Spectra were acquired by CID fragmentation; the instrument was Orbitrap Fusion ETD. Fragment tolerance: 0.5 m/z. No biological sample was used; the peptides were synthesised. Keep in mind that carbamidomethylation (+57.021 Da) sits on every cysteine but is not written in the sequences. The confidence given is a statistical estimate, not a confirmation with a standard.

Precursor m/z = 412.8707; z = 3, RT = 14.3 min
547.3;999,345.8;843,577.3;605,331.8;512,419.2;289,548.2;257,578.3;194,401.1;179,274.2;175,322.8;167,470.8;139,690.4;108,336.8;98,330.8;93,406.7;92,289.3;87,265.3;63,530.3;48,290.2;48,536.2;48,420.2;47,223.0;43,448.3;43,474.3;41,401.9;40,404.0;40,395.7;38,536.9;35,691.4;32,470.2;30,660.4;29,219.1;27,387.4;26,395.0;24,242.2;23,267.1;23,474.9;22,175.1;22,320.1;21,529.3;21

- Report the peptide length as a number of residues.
  9 amino acid residues.

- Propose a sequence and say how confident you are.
  1) RYQEIQEDR (99%)

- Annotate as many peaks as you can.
  175.1,y1
419.2,y3
547.3,y4
274.2,y4(2+)
660.4,y5
330.8,y5(2+)
448.3,b3
577.3,b4
289.3,b4(2+)
690.4,b5
345.8,b5(2+)
474.3,b7(2+)
529.3,y4-H2O
530.3,y4-NH3
336.8,b5-H2O(2+)
548.2,y4 13C
578.3,b4 13C
691.4,b5 13C

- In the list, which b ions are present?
  b3, b4, b5 and b7.

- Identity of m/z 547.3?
  The identity of the m/z 547.3 peak is y4: the last 4 residues (QEDR), charge 1+.